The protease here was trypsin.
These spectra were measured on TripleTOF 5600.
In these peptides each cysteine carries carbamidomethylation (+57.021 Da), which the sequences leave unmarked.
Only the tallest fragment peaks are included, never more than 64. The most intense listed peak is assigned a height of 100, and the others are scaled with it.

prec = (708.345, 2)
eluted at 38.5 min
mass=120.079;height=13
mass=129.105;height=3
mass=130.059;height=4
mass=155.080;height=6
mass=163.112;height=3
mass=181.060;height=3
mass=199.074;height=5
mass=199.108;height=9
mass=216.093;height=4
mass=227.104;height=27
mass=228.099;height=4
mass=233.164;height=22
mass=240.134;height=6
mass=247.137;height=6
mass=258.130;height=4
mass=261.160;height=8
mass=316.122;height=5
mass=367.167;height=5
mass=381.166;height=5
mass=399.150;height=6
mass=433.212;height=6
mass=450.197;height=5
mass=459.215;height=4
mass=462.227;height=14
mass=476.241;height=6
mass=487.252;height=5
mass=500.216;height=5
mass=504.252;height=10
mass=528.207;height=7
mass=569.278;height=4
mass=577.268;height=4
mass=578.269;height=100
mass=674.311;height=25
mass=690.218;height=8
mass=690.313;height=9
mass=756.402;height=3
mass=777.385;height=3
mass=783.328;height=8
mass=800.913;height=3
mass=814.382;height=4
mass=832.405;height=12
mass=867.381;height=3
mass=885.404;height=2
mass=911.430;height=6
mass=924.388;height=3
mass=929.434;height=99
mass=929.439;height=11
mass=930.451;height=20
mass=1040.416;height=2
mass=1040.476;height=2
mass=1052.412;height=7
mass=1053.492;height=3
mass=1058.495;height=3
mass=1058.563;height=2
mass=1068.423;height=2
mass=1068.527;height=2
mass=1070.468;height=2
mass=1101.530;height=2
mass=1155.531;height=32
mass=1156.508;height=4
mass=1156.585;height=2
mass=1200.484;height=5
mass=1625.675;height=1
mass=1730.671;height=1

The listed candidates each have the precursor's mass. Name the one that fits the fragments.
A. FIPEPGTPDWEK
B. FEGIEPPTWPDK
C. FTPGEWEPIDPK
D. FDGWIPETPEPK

A, i.e. FIPEPGTPDWEK.

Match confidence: 99%
Peak identities: 120.079 -> imm(F), 155.080 -> int PG, 199.108 -> int TP, 227.104 -> int PE, 233.164 -> a2, 261.160 -> b2, 462.227 -> y3, 487.252 -> b4, 500.216 -> int TPDW, 528.207 -> int PDWE, 577.268 -> y4, 578.269 -> y10^2, 674.311 -> y5, 814.382 -> y7-H2O, 911.430 -> y8-H2O, 929.439 -> y8, 1040.476 -> y9-H2O, 1058.495 -> y9, 1155.531 -> y10